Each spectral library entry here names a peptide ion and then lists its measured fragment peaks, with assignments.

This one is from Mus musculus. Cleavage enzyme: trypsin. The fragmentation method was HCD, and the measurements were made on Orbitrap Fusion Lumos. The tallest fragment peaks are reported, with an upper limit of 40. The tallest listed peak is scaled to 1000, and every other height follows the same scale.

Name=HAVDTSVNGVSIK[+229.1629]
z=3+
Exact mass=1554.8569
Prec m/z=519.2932
|m/z|intensité|attribution|
|---|---|---|
|120.081|51||
|172.072|90|int(NG)|
|173.128|103||
|175.119|37||
|178.201|140||
|181.108|90|a2|
|209.103|273|b2|
|226.119|100||
|230.170|176|cleaved tag|
|271.140|38|int(VNG)|
|288.132|43||
|290.161|71|b3-H2O|
|308.172|88|b3|
|376.276|808|y1|
|423.199|111|b4|
|441.210|43|b9++|
|441.711|44|b9++ isotope|
|489.360|266|y2|
|506.236|76|b5-H2O|
|524.247|67|b5|
|530.257|35||
|575.257|119||
|576.392|1000|y3|
|593.268|264|b6-H2O|
|611.278|201|b6|
|669.421|36||
|676.462|51||
|679.432|41||
|680.435|62||
|682.352|39|a7|
|692.335|103|b7-H2O|
|710.346|76|b7|
|711.349|77||
|732.481|59|y5|
|847.526|40||
|863.399|37|b9-H2O|
|864.401|51||
|881.410|103|b9|
|881.513|42||
|882.413|166||
ID confidence: high